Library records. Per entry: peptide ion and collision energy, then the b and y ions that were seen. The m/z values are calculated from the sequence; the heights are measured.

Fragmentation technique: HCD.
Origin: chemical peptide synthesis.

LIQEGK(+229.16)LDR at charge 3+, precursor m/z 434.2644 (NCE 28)
[175.119,8] y1
[227.175,7] b2
[290.146,1] y2
[355.234,1] b3
[403.230,2] y3
[409.258,13] y5²⁺
[473.780,21] y6²⁺
[537.809,100] y7²⁺
[594.351,16] y8²⁺

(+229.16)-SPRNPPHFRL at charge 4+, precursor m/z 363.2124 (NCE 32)
[285.682,15] b3²⁺
[288.203,3] y2
[317.202,8] b1
[335.195,14] y5²⁺
[339.193,2] b7³⁺
[342.703,100] b4²⁺
[378.549,2] y9³⁺
[383.722,3] y6²⁺
[391.230,24] b5²⁺
[435.271,30] y3
[439.756,13] b6²⁺
[440.249,5] b9³⁺
[508.285,2] b7²⁺
[567.320,2] y9²⁺
[570.356,1] b3
[572.330,16] y4
[669.383,6] y5

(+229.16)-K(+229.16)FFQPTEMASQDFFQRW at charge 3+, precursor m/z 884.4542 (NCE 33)
[205.097,2] y1
[294.218,4] b1²⁺
[361.198,5] y2
[367.752,9] b2²⁺
[441.286,33] b3²⁺
[489.257,5] y3
[505.315,100] b4²⁺
[553.842,4] b5²⁺
[587.428,6] b1
[604.366,24] b6²⁺
[636.325,6] y4
[668.887,65] b7²⁺
[734.407,31] b8²⁺
[769.926,28] b9²⁺
[783.394,36] y5
[813.442,8] b10²⁺
[821.870,4] y13²⁺
[881.565,11] b3
[898.421,12] y6
[934.984,21] b12²⁺
[1008.519,4] b13²⁺
[1009.624,21] b4
[1026.479,8] y7
[1082.053,2] b14²⁺
[1113.511,22] y8
[1146.082,2] b15²⁺
[1184.548,18] y9
[1315.589,12] y10
[1336.767,3] b7
[1444.631,6] y11
[1545.679,3] y12
[1642.732,11] y13

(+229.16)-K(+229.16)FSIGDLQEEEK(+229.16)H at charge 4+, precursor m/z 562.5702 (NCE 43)
[156.077,49] y1
[257.171,4] y2²⁺
[294.218,5] b1²⁺
[321.692,1] y3²⁺
[367.752,5] b2²⁺
[411.268,21] b3²⁺
[467.810,6] b4²⁺
[496.321,9] b5²⁺
[513.335,10] y2
[553.834,100] b6²⁺
[587.428,3] b1
[610.376,8] b7²⁺
[642.377,4] y3
[674.405,4] b8²⁺
[738.927,1] b9²⁺
[771.420,3] y4
[821.529,1] b3
[900.462,2] y5
[1106.661,4] b6

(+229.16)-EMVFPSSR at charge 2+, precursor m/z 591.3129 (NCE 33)
[175.119,89] y1
[262.151,12] y2
[349.183,3] y3
[359.213,69] b1
[446.236,32] y4
[490.253,47] b2
[589.322,100] b3
[593.304,27] y5
[692.373,17] y6
[736.390,86] b4
[823.413,34] y7
[833.443,1] b5
[920.475,10] b6
[1007.507,9] b7

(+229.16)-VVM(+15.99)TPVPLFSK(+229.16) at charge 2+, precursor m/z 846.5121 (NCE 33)
[329.239,65] b1
[376.276,42] y1
[428.307,47] b2
[463.308,23] y2
[575.342,18] b3
[610.376,24] y3
[676.390,27] b4
[723.460,2] y4
[820.513,100] y5
[872.511,26] b6
[919.581,4] y6
[1016.634,67] y7
[1117.682,22] y8
[1229.717,4] b9
[1264.717,6] y9
[1316.749,3] b10
[1363.786,9] y10

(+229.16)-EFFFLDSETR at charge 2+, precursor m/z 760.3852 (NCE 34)
[175.119,29] y1
[276.167,82] y2
[359.213,37] b1
[492.241,100] y4
[506.281,20] b2
[607.268,9] y5
[653.350,27] b3
[720.352,9] y6
[800.418,33] b4
[867.421,11] y7
[913.502,16] b5
[1028.529,70] b6
[1115.561,8] b7
[1161.557,25] y9
[1244.604,27] b8
[1345.651,5] b9

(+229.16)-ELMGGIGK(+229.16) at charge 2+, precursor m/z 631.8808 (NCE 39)
[359.213,100] b1
[376.276,71] y1
[433.297,69] y2
[472.297,69] b2
[546.381,13] y3
[603.337,37] b3
[717.380,48] b5
[791.465,59] y6
[830.464,28] b6
[887.486,19] b7
[904.549,52] y7

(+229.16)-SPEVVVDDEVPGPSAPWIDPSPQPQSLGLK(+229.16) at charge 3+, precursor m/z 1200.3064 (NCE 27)
[317.202,2] b1
[376.276,10] y1
[486.308,14] y7²⁺
[489.360,2] y2
[543.298,3] b3
[546.381,15] y3
[598.864,20] y9²⁺
[642.366,8] b4
[659.465,4] y4
[690.906,38] y11²⁺
[741.434,9] b5
[746.497,5] y5
[748.420,14] y12²⁺
[804.962,6] y13²⁺
[840.503,7] b6
[946.528,56] y15²⁺
[955.530,8] b7
[971.609,23] y7
[982.046,5] y16²⁺
[1070.557,6] b8
[1074.089,6] y18²⁺
[1151.126,73] y20²⁺
[1196.720,11] y9
[1283.752,2] y10
[1298.668,100] b10
[1380.805,25] y11
[1452.742,4] b12
[1495.832,13] y12
[1608.916,2] y13
[1636.827,2] b14
[1707.864,6] b15
[1892.048,4] y15